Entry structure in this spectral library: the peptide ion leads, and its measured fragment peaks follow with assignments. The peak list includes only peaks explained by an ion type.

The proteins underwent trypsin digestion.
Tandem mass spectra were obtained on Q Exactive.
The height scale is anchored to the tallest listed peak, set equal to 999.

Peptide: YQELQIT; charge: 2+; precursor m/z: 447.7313
120.066	821	y1
136.076	805	Y immonium
215.139	179	y2-18
233.150	237	y2
275.102	271	b2-17
292.129	999	b2
353.182	349	int QEL-18
371.193	376	int QEL
421.172	945	b3
534.255	593	b4
662.315	174	b5
Confidence: confident

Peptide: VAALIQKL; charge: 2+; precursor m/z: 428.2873
143.118	999	a2
171.113	796	b2
242.150	829	b3
260.197	528	y2
370.243	308	y7-17^2
371.227	295	y3-17
388.255	401	y3
426.268	252	int ALIQ
501.339	448	y4
614.425	342	y5
685.460	896	y6
756.496	611	y7
Confidence: confident

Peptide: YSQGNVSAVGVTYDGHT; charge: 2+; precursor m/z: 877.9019
136.076	477	Y immonium
223.108	131	a2
314.146	116	y3
429.173	124	y4
533.200	175	b5-17
550.226	138	b5
592.237	179	y5
632.269	166	b6-17
649.297	158	b6
693.283	416	y6
831.360	137	y8-18
849.375	591	y8
930.436	130	y9-18
948.442	238	y9
1019.477	326	y10
1088.504	168	y11-18
1106.511	999	y11
1205.584	194	y12
1376.647	160	y14
Confidence: confident